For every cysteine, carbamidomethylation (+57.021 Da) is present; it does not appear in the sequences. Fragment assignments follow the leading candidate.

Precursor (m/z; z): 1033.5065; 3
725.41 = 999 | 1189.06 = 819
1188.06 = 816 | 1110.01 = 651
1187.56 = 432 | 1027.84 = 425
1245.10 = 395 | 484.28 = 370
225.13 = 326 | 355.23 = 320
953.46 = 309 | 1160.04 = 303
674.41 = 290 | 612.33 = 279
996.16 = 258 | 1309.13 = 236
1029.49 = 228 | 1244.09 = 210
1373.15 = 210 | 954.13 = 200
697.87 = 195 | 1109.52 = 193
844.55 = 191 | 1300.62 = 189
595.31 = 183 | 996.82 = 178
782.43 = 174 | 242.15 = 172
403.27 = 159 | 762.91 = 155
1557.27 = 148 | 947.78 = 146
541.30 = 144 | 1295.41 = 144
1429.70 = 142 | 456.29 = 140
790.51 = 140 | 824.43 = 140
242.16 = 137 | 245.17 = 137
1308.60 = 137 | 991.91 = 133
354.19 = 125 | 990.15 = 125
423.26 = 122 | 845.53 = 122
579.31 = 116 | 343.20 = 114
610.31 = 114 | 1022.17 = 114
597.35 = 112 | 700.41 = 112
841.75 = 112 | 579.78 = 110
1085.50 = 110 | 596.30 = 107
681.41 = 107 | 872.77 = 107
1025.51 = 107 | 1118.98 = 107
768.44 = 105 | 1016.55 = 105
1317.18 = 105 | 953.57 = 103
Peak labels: y4 = 403.27 | y7 +SAL = 674.41 | y19^2+ = 1029.49 | y20^2+ +C = 1109.52 | y22^2+ +GV = 1187.56 | y23^2+ +L = 1244.09 | b2 +LQ = 242.15 | b3 +L = 355.23 | b4 +E = 484.28 | b5 +Q = 612.33 | b6 +L = 725.41 | b7 +G = 782.43 | b5-17 = 595.31 | b11-17 = 1300.62 | prec-17^3+ = 1027.84 | internal SALA = 343.20 | y22^2+ isotope = 1188.06
Likeliest peptide: LQLEQLGVCEFMEQSEFADGISALAGKK
Match confidence: high
Mods: only the fixed ones
Chemical formula: C135H216N34O45S2
Theoretical neutral mass: 3097.5100 Da
Precursor mass error: -4.0 ppm
Matched intensity: 40%
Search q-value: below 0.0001
Neutral mass: 3097.498 Da
Order not shown by the fragments: L1-Q2, E10-I21, S22-L24, A25-K28

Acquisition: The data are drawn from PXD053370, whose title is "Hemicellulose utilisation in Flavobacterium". The sample was obtained from Flavobacterium sp. F52. Sample details: strain: DSM2064 (UW101); material: whole cells; medium: minimal A medium with glucose. Digestion of the proteins employed trypsin. MS used: Orbitrap Fusion.